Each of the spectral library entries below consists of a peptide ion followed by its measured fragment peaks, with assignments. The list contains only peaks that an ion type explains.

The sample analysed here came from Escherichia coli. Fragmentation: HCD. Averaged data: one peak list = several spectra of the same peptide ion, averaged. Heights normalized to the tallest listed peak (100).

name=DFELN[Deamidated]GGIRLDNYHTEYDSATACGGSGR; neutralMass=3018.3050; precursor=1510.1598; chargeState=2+
#	peak_mz	relative abundance	ion
1	110.072	13	H immonium
2	112.087	9	R-NH3 immonium
3	120.081	5	F immonium
4	136.076	7	Y immonium
5	158.092	7	y1-NH3
6	175.119	19	y1
7	215.114	2	y2-NH3
8	232.140	3	y2
9	235.108	16	a2
10	263.103	9	b2
11	376.194	4	y4
12	384.235	4	int(GGIR)
13	392.145	6	b3
14	433.215	10	y5
15	536.224	5	y6
16	607.261	9	y7
17	708.309	5	y8
18	779.346	7	y9
19	848.367	5	y10-H2O
20	866.378	100	y10
21	981.402	5	y11
22	1144.466	12	y12
23	1191.522	10	y23-H2O++
24	1192.027	21	y23-NH3++
25	1200.535	80	y23++
26	1231.596	18	b11
27	1249.536	5	y24-NH3++
28	1258.045	9	y24++
29	1273.505	3	y13
30	1374.547	5	y14
31	1452.641	6	y27++
32	1501.646	10	parent-NH3++
33	1788.725	15	y17
Chance of being right: 99%

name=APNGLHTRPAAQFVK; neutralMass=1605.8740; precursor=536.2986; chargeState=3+
#	peak_mz	relative abundance	ion
1	101.071	14	Q immonium
2	110.072	35	H immonium
3	120.081	64	F immonium
4	129.102	100	y1-H2O
5	130.087	45	y1-NH3
6	141.102	36	a2
7	147.113	70	y1
8	169.097	18	b2
9	240.134	12	int(PAA)
10	246.181	54	y2
11	269.125	13	int(PNG)
12	509.298	14	y9++
13	512.620	58	y14+++
14	577.826	31	y10++
15	607.822	29	b12++
16	662.878	36	y12++
17	711.386	20	y13-NH3++
18	719.898	63	y13++
Chance of being right: 99%

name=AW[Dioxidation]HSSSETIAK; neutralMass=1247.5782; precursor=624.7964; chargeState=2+
#	peak_mz	relative abundance	ion
1	110.072	100	H immonium
2	129.102	65	y1-H2O
3	130.086	36	y1-NH3
4	147.113	63	y1
5	200.139	12	y2-H2O
6	201.124	5	y2-NH3
7	215.139	5	int(TI)
8	218.150	63	y2
9	225.098	17	int(HS)
10	262.119	4	a2
11	272.103	7	b2-H2O
12	290.114	4	b2
13	331.234	10	y3
14	391.149	6	int(SSSE)
15	409.162	13	b7++
16	427.172	14	b3
17	432.282	11	y4
18	471.238	22	y9-H2O++
19	480.243	53	y9++
20	514.205	7	b4
21	580.272	4	y10-H2O++
22	589.279	4	y10++
23	615.790	9	parent-H2O++
24	648.357	8	y6
25	735.389	18	y7
26	817.309	8	b7
27	822.420	45	y8
28	900.347	14	b8-H2O
29	918.357	8	b8
30	959.479	19	y9
Chance of being right: 99%

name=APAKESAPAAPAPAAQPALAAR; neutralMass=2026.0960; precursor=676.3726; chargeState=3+
#	peak_mz	relative abundance	ion
1	101.072	3	Q immonium
2	141.103	34	a2
3	169.098	53	b2
4	175.119	8	y1
5	200.103	4	int(AQ)
6	266.150	3	int(PAP)
7	297.193	5	int(PAK)
8	299.688	5	y6++
9	317.194	4	y3
10	367.696	3	b8-H2O++
11	368.230	3	b4
12	376.701	8	b8++
13	403.215	3	b9-H2O++
14	412.220	11	b9++
15	430.278	3	y4
16	438.733	3	b10-H2O++
17	447.738	10	b10++
18	474.768	3	y10-NH3++
19	483.281	49	y10++
20	496.265	7	b11++
21	501.315	4	y5
22	518.799	3	y11++
23	566.294	3	b6-H2O
24	567.327	4	y12++
25	581.342	3	y6-NH3
26	598.368	84	y6
27	637.331	6	b7-H2O
28	709.401	4	y7-NH3
29	726.433	18	y7
30	797.466	31	y8
31	805.421	4	b9-H2O
32	866.474	6	a10
33	868.501	19	y9
34	876.459	7	b10-H2O
35	894.470	50	b10
36	948.528	3	y10-NH3
37	965.555	100	y10
38	1036.591	13	y11
39	1133.644	22	y12
Chance of being right: 99%